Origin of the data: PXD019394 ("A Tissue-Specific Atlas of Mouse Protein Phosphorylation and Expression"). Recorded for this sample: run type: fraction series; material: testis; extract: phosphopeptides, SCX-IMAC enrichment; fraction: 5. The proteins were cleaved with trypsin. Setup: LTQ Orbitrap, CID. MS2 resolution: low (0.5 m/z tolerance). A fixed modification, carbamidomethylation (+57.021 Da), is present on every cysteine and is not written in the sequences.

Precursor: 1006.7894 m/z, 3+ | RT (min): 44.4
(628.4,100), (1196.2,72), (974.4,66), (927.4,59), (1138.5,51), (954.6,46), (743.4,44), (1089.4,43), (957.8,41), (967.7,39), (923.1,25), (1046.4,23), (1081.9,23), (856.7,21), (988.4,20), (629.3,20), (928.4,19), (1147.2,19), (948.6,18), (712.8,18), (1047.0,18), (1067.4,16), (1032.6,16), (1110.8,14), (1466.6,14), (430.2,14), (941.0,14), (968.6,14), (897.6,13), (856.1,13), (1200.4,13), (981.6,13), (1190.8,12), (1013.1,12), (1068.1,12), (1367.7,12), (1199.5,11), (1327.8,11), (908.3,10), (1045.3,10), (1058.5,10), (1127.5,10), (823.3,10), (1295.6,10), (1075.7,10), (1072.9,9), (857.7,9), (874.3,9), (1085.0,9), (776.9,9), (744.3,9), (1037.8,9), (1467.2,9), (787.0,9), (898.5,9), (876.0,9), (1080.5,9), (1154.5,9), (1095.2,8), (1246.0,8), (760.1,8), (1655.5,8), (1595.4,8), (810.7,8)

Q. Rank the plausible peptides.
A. AVEGPS[Phospho]PS[Phospho]PEPEEKPAESLAIDPTPGTR (99%)

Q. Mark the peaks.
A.
- y6+, 628.4
- b22++, 1196.2
- parent-H3PO4+++, 974.4
- y9+, 927.4
- b21++, 1138.5
- y18++, 954.6
- y7+, 743.4
- b21-H3PO4++, 1089.4
- b19++, 1046.4
- b20++, 1081.9
- y8+, 856.7
- y6+ isotope, 629.3
- y9+ isotope, 928.4
- b22-H3PO4++, 1147.2
- y14++, 712.8
- b13+, 1466.6
- y4+, 430.2
- b18-H3PO4++, 941.0
- y22++, 1199.5
- y13+, 1327.8
- y11+, 1127.5
- y8+ isotope, 857.7
- y15++, 776.9
- y7+ isotope, 744.3
- b24-H3PO4++, 1246.0

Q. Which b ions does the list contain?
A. b13, b19, b20, b21 and b22.

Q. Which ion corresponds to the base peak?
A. That's y6+ at m/z 628.4, in other words the last 6 residues (PTPGTR), charge 1+.

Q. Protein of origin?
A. Ras-responsive element-binding protein 1 (Rreb1, Q3UH06), residues 1445 to 1472.